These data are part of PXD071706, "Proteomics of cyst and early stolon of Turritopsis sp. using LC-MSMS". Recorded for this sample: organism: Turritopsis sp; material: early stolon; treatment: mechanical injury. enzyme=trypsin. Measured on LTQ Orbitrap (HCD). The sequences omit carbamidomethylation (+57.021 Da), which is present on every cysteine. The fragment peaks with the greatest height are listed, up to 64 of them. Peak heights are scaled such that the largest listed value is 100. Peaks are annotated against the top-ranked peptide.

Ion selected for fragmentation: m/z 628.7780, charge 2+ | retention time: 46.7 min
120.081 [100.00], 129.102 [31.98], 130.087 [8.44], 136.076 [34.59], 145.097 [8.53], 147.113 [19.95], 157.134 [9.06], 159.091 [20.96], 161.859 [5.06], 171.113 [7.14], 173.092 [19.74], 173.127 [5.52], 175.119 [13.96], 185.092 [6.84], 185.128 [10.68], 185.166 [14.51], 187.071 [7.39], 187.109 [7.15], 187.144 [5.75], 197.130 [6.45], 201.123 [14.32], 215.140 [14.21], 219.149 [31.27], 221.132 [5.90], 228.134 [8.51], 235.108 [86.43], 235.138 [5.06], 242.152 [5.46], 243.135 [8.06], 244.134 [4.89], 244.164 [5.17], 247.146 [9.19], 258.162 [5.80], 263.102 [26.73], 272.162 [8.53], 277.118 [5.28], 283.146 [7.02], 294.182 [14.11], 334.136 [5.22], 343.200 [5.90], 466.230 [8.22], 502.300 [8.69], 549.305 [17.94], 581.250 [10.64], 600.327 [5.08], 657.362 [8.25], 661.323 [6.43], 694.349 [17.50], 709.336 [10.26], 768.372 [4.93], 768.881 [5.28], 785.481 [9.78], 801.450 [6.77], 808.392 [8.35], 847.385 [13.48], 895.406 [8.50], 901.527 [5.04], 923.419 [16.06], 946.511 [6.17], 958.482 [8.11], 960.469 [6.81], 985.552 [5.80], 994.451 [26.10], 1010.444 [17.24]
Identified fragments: y1 = 147.11 | y2 = 294.18 | y4 = 466.23 | y5 = 581.25 | y6 = 694.35 | y7 = 808.39 | y8 = 923.42 | y9 = 994.45 | b2 = 263.10 | b3 = 334.14 | y1-18 = 129.10 | y1-17 = 130.09 | a2 = 235.11 | internal AD = 187.07 | internal NL = 228.13 | imm F = 120.08
Candidates, best first:
  DFADNLDGDFK	firm
Mods: none
Elemental formula: C55H77N13O21
Bonds covered: 8 of 10
Precursor neutral mass: 1255.541 Da